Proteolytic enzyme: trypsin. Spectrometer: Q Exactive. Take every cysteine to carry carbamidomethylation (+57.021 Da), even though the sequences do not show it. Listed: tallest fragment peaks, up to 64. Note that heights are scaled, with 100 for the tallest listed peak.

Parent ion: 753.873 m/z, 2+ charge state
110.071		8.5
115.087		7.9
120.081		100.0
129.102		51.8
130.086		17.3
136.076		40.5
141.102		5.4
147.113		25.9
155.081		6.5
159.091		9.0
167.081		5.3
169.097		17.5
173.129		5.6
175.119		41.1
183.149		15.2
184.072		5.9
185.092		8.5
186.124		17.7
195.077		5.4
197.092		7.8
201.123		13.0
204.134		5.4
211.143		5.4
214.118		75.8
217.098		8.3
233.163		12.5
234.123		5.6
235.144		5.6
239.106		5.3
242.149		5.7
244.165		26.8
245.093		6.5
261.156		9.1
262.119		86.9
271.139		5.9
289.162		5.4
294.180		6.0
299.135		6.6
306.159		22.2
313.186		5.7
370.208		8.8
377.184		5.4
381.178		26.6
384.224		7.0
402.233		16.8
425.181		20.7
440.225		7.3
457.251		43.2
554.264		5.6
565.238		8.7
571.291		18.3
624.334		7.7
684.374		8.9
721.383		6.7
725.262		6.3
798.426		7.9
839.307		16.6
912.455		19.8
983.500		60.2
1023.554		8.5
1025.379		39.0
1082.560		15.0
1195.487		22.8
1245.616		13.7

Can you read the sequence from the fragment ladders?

The uncharged mass of the precursor at m/z 753.873 (2+) is 1505.731 Da.

y series | from C-terminus | start H2O + H+ (19.018):
y1 175.119: +156.101 = R
y2 289.162: +114.043 = N
y4 457.251: +168.089 = tentatively A + P, order unknown
y5 571.291: +114.040 = N
y6 684.374: +113.083 = L/I
y7 798.426: +114.052 = N
y8 912.455: +114.029 = N
y9 983.500: +71.045 = A
y10 1082.560: +99.060 = V
y11 1245.616: +163.056 = Y
Remaining mass between the last y ion and MH+: 261.12 = tentatively F + N, order unknown

b-ion series, N-terminus onward, starting at 1.007 (a proton):
b2 262.119: +261.112 = tentatively F + N, order unknown
b3 425.181: +163.062 = Y

Result: <261.112>YVANNLN<168.089>NR, incomplete where a mass is shown. Each L may be isoleucine.

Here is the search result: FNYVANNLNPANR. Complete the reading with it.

261.112 Da is FN, whose residues add up to 261.111.
168.089 Da is PA, whose residues add up to 168.090.
The peptide's calculated mass is 1505.738 Da.

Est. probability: 0.99
Peak annotations:
120.081: immonium F
136.076: immonium Y
141.102: internal PA-CO
169.097: internal PA
175.119: y1
234.123: a2
245.093: b2-NH3
262.119: b2
289.162: y2
377.184: internal NYV
425.181: b3
440.225: y4-NH3
457.251: y4
554.264: y5-NH3
571.291: y5
684.374: y6
798.426: y7
912.455: y8
983.500: y9
1082.560: y10
1245.616: y11